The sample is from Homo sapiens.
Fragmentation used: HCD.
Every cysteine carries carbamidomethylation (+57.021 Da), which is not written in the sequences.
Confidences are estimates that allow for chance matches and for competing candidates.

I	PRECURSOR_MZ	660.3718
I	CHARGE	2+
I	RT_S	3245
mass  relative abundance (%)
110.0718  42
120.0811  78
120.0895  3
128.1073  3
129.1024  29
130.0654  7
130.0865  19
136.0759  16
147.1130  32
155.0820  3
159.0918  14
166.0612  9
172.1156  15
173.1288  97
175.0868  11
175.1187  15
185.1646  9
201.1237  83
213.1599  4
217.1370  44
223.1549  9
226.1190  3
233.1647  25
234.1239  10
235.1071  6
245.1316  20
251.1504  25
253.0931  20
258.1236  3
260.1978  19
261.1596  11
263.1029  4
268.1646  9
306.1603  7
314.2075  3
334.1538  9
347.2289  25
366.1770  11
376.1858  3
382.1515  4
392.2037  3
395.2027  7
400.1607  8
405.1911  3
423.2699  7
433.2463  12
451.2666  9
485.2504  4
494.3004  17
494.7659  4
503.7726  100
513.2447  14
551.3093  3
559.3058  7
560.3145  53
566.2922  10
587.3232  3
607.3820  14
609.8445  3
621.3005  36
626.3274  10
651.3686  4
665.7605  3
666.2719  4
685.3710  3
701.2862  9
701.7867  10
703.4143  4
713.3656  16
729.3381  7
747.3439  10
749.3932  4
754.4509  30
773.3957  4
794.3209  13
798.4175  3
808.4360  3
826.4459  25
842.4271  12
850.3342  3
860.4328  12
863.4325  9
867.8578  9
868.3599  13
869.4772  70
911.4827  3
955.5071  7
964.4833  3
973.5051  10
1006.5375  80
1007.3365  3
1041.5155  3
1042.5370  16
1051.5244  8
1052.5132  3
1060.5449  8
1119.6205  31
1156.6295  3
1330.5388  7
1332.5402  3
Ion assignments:
imm H 110.07
imm F 120.08
y1-H2O 129.10
y1-NH3 130.09
y1 147.11
a2 173.13
internal VI-CO 185.16
b2 201.12
internal VI 213.16
internal IH-CO 223.15
internal FL-CO 233.16
internal FS 235.11
internal IH 251.15
internal HD 253.09
y2 260.20
internal FL 261.16
internal DF 263.10
b3 314.21
y3 347.23
internal IHD 366.18
internal DFL 376.19
internal HDF 400.16
a4 423.27
b4 451.27
y4 494.30
y8-H2O^2 494.77
y8^2 503.77
internal IHDF 513.24
y9-H2O^2 551.31
y9^2 560.31
b5 566.29
b10^2 587.32
y5 607.38
y10^2 609.84
prec-H2O^2 651.37
a6 685.37
b6 713.37
y6 754.45
b7-H2O 808.44
b7 826.45
y7 869.48
b8-H2O 955.51
y8 1006.54
b9-H2O 1042.54
b9 1060.54
y9 1119.62
Proposed peptide: TVIHDFLFSLK
Est. probability: 99%
Modified residues: none
Molecular formula: C64H98N14O16
Monoisotopic mass: 1318.7285 Da
Explained intensity: 70%
Backbone bonds with an ion: 10 of 10
Source protein: FAS-associated factor 2 (FAF2, Q96CS3)
Position in protein: 385-395
Observed mass: 1318.729 Da